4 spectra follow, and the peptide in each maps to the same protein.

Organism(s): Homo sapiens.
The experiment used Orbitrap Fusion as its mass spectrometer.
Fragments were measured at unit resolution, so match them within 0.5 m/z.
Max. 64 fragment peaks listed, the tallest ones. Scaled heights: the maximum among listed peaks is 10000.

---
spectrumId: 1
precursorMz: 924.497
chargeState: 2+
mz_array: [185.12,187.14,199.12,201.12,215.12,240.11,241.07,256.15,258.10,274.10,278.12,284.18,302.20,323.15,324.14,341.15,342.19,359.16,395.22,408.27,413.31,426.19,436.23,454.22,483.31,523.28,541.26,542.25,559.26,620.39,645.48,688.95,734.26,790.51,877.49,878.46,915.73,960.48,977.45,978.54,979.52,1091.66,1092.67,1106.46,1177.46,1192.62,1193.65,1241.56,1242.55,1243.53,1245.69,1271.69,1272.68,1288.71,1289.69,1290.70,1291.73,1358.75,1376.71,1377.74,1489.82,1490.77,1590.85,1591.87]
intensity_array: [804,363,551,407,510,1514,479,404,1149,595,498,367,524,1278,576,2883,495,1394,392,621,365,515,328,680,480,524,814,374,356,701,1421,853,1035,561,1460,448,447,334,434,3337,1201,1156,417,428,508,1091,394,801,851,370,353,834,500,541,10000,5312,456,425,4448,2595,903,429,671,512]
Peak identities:
- 1289.69: y12
- 1290.70: y12 M+1
- 1376.71: y13
- 978.54: y9
- 341.15: b3-H2O
- 1377.74: y13 M+1
- 240.11: b2-H2O
- 877.49: y8
- 645.48: y12++
- 359.16: b3
- 979.52: y9 M+1
- 1091.66: y10
- 258.10: b2
- 1192.62: y11
- 1489.82: y14
- 688.95: y13++
- 1271.69: y12-H2O
- 541.26: b5-H2O
- 185.12: y1
- 620.39: y5
- 454.22: b4-H2O
- 1590.85: y15
- 790.51: y7
- 1591.87: y15 M+1
- 483.31: y4
- 878.46: y8 M+1
- 1490.77: y14 M+1
- 1358.75: y13-H2O
- 1092.67: y10 M+1
- 256.15: y2
- 1193.65: y11 M+1
- 559.26: b5
- 960.48: y9-H2O
Ranked matches:
1. EQTLSPTITSGLHNIAR[Label:13C(6)15N(4)] (confidence 0.99)

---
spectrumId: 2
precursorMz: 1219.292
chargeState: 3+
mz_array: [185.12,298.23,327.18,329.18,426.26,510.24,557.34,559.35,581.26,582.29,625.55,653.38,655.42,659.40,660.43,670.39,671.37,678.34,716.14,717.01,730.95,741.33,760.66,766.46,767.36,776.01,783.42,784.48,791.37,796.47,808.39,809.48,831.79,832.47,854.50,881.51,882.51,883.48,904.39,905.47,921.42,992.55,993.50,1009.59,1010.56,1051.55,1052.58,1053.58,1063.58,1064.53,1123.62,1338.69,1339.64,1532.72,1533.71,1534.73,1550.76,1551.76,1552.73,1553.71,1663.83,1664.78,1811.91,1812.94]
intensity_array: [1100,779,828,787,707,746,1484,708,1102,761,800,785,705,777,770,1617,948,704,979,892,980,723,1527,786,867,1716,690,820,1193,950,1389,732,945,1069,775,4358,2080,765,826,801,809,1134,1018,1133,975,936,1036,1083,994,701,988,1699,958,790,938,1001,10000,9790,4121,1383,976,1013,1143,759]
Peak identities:
- 1550.76: y13
- 1551.76: y13 M+1
- 881.51: y7
- 882.51: y7 M+1
- 776.01: y13++
- 1338.69: y11
- 670.39: y5
- 557.34: y4
- 808.39: b7
- 791.37: b7-NH3
- 992.55: b9
- 1009.59: y8
- 581.26: b5
- 185.12: y1
- 1053.58: b21++
- 832.47: y14++
- 1664.78: y14 M+1
- 1534.73: y13-NH3 M+1
- 1063.58: b10
- 1123.62: y9
- 1663.83: y14
- 1339.64: y11 M+1
- 831.79: b17++
- 1533.71: y13-NH3
- 904.39: b8-NH3
- 784.48: y6
- 921.42: b8
- 1532.72: y13-H2O
- 329.18: b3-H2O
- 766.46: y6-H2O
- 653.38: y5-NH3
- 298.23: y2
- 510.24: b4
- 809.48: b7 M+1
- 426.26: y3
- 678.34: b6-NH3
- 1064.53: b10 M+1
Ranked matches:
1. MSQYANLLAAQGSIAAALAFLPDNTNQPNIMQLR[Label:13C(6)15N(4)] (confidence 0.99)

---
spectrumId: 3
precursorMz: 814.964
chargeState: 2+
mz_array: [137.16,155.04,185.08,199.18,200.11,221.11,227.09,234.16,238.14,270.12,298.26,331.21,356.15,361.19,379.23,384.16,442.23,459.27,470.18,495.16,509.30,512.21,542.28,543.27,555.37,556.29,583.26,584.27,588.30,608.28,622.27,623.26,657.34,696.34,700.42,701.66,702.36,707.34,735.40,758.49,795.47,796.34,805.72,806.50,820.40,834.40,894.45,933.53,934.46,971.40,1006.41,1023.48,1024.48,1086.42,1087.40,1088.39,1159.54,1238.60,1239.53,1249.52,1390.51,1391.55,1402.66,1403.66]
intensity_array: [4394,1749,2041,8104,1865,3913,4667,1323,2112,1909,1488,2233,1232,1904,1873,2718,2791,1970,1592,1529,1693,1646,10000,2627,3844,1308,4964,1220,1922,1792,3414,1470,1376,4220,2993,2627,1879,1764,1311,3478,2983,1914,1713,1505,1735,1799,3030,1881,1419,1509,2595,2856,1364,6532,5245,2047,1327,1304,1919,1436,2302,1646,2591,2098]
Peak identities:
- 199.18: a2
- 583.26: y5
- 227.09: b2
- 137.16: y1-H2O
- 696.34: y6
- 758.49: y14++
- 894.45: y8
- 795.47: y7
- 1023.48: y9
- 442.23: a5
- 384.16: y3
- 1402.66: y13
- 1403.66: y13 M+1
- 588.30: b6-H2O
- 796.34: y7 M+1
- 270.12: y2 or a3
- 933.53: b9
- 834.40: b8
- 707.34: a7
- 155.04: y1
- 512.21: y4
- 470.18: b5
- 495.16: y4-NH3
- 298.26: b3
- 934.46: b9 M+1
- 1024.48: y9 M+1
- 1159.54: y10
- 735.40: b7
- 584.27: y5 M+1
Ranked matches:
1. IIAGDK[Label:13C(6)15N(2)]EVVIAQNDK[Label:13C(6)15N(2)] (confidence 0.99)

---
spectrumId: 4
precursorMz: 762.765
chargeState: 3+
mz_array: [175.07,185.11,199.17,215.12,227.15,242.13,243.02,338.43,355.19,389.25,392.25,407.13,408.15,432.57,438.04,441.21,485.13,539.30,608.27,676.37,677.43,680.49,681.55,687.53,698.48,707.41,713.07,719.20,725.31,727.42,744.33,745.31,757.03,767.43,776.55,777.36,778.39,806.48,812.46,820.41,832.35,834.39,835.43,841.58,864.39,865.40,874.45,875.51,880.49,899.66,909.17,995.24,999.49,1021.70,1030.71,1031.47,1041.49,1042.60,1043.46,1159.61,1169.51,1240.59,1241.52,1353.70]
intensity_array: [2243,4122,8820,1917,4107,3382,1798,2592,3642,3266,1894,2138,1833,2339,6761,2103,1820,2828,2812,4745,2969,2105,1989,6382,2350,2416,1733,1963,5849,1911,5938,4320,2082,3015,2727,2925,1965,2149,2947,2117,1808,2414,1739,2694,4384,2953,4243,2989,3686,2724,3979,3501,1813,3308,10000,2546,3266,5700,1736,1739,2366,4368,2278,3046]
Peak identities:
- 1030.71: y19++
- 199.17: a2
- 438.04: y4
- 687.53: y19+++
- 725.31: y20+++
- 1042.60: b20-H2O++
- 676.37: y6
- 1240.59: y11
- 874.45: b16++
- 185.11: y1
- 227.15: b2
- 909.17: y16++
- 355.19: b4
- 995.24: y18++
- 1041.49: y9
- 1353.70: y12
- 812.46: y7
- 539.30: y5
- 776.55: y14++
- 707.41: a7
- 834.39: b8
- 1169.51: y10
- 1241.52: y11 M+1
- 680.49: b13++
- 757.03: precursor-H2O+++
- 485.13: y13+++
Ranked matches:
1. IIAGDK[Label:13C(6)15N(2)]EVVIAQNDK[Label:13C(6)15N(2)]HTGPVR[Label:13C(6)15N(4)] (confidence 0.99)

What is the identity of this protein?
Protein transport protein Sec31A (SEC31A, O94979).

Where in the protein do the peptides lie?
IIAGDKEVVIAQNDK (106-120), IIAGDKEVVIAQNDKHTGPVR (106-126), MSQYANLLAAQGSIAAALAFLPDNTNQPNIMQLR (750-783), EQTLSPTITSGLHNIAR (1159-1175).

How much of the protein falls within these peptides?
Together they cover 72 out of 1220 residues (6%).